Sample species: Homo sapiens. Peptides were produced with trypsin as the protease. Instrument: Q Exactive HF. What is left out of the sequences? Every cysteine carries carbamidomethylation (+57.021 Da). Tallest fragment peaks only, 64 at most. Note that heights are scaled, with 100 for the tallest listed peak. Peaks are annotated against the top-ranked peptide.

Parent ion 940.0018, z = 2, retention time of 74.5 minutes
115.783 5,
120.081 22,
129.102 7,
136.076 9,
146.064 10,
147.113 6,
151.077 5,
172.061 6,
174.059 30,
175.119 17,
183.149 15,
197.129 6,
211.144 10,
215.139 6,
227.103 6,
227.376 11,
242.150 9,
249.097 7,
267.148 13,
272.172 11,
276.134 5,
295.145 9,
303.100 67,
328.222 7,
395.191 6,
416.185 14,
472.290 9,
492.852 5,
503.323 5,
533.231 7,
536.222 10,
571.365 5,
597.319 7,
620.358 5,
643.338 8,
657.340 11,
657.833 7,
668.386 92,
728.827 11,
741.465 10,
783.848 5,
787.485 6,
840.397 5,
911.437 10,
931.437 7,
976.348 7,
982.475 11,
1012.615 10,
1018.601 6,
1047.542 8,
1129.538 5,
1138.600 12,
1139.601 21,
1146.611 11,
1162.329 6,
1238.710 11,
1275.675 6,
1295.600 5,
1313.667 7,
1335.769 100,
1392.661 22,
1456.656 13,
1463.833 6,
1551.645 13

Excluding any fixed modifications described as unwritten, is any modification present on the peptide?
Yes: acetylation on the N-terminus.

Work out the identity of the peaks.
146.064 a1, 174.059 b1, 175.119 y1, 183.149 int(IP-CO), 211.144 int(IP), 227.103 int(PE), 242.150 int(LQ), 272.172 y2, 303.100 b2, 395.191 int(PPEA), 416.185 b3, 472.290 y4, 668.386 y13(2+), 741.465 y7, 1012.615 y10, 1238.710 y12, 1335.769 y13, 1463.833 y14

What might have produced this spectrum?
[Acetyl]-MELQPPEASIAVVSIPR, almost certain

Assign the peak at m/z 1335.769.
The ion at m/z 1335.769 is y13, corresponding to the last 13 residues (PPEASIAVVSIPR), charge 1+.

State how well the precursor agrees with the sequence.
With a calculated m/z of 940.0033, the error comes to -1.6 ppm.

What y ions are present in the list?
y1, y2, y4, y7, y10, y12, y13 and y14.